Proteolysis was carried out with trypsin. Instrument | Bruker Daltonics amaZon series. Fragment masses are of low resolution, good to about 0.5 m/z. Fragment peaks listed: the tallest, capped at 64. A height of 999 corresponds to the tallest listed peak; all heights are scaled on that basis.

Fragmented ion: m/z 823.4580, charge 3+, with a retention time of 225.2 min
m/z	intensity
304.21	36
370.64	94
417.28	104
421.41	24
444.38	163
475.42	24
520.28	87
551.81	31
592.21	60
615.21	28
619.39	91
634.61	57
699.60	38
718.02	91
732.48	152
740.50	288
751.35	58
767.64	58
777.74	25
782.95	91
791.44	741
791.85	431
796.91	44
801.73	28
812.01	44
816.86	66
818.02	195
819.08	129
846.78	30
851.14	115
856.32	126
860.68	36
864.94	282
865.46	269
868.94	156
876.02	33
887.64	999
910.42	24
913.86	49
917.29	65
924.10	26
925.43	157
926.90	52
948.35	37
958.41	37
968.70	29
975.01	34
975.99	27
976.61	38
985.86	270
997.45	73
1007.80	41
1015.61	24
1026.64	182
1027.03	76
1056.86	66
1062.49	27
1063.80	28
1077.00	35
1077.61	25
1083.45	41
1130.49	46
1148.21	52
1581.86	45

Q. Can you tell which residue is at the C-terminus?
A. R, that is, arginine.

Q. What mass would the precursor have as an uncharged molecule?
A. Subtract 1.00728 from the m/z and multiply the result by 3: 2467.352 Da.

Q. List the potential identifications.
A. YGSIVVLSDFTGENVFPLLLER (prob. 0.99)

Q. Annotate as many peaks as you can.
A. 887.64 -> y7 | 791.44 -> b15 2+ | 740.50 -> y6 | 864.94 -> b16 2+ | 1026.64 -> b19 2+ | 444.38 -> y7 2+ | 925.43 -> y16 2+ | 868.94 -> y15 2+ | 732.48 -> b7 | 417.28 -> y3 | 370.64 -> y6 2+ | 619.39 -> b6 | 520.28 -> b5 | 1581.86 -> b15 | 304.21 -> y2 | 975.01 -> y17 2+ | 968.70 -> y8-H2O | 1015.61 -> y18-H2O 2+

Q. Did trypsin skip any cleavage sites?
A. None present.

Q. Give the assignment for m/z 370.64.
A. That peak, m/z 370.64, is y6 2+: the last 6 residues (PLLLER), charge 2+.

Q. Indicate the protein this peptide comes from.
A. Corrinoid/iron-sulfur protein large subunit (DSCO28_59720, A0A5K7ZZ20, Desulfosarcina ovata), residues 289 to 310.

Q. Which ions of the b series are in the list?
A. b5, b6, b7, b15, b16 and b19.